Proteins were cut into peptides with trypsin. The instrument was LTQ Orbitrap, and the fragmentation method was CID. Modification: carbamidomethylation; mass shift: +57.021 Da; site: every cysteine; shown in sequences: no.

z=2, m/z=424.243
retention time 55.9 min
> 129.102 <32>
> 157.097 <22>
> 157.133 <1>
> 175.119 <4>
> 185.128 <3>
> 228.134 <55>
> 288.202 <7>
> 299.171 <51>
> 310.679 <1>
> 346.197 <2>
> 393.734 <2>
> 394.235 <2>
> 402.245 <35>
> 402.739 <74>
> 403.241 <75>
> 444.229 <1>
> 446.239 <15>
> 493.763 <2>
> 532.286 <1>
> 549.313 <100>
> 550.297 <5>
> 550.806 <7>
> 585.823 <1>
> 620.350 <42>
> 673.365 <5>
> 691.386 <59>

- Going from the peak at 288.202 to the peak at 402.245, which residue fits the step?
  A difference of 114.043 is observed; it matches asparagine (N), residue mass 114.043.

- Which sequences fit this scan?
  * [Carbamyl]-IAAFNIR (90%)

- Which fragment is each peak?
  y1 175.12
y2 288.20
y3 402.25
y4 549.31
y5 620.35
y5++ 310.68
y6 691.39
y6++ 346.20
b1 157.10
b2 228.13
b3 299.17
b4 446.24
b6 673.37
y4-NH3 532.29
a1 129.10

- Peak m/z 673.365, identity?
  That's b6 at m/z 673.365, in other words the first 6 residues (IAAFNI), charge 1+.

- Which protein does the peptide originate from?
  Deoxyribonuclease-1 (Dnase1, P49183), residues 25 to 31 (not unique: other genes encoding it, 1).

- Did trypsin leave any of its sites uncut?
  No.